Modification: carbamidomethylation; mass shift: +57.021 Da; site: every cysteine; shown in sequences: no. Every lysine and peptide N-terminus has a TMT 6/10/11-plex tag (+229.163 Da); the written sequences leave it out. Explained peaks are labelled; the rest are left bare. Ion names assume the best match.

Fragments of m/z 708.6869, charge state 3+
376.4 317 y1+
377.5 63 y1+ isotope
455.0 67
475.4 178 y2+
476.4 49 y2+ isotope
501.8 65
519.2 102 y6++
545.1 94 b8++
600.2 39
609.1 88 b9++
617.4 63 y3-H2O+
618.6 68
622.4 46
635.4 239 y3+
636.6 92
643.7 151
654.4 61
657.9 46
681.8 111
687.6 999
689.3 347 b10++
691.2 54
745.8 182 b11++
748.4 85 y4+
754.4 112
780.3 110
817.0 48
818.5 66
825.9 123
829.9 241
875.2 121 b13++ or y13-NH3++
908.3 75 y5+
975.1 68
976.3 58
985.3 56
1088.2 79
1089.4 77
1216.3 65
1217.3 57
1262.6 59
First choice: EAEEDGDLQCLCVK
Probability: 99%
Close rivals: n/a
Molecular formula: C82[13C]8H148N20[15N]2O32S2
Monoisotopic mass: 2123.0281 Da
Matched intensity: 40%
Bond coverage: 6 of 13
Order not shown by the fragments: E1-L8

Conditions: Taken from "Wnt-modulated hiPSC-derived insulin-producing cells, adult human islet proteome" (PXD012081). The sample comes from Homo sapiens. Experimental condition: run type: fraction series; material: hiPSC-derived pancreatic endocrine cells and adult pancreatic islets (mixed in TMT pool); extract: basic pH reversed-phase peptide fraction. The protease used was trypsin. Fragmentation was carried out by CID, with Orbitrap Fusion as the instrument. Fragments were measured at unit resolution, so match them within 0.5 m/z.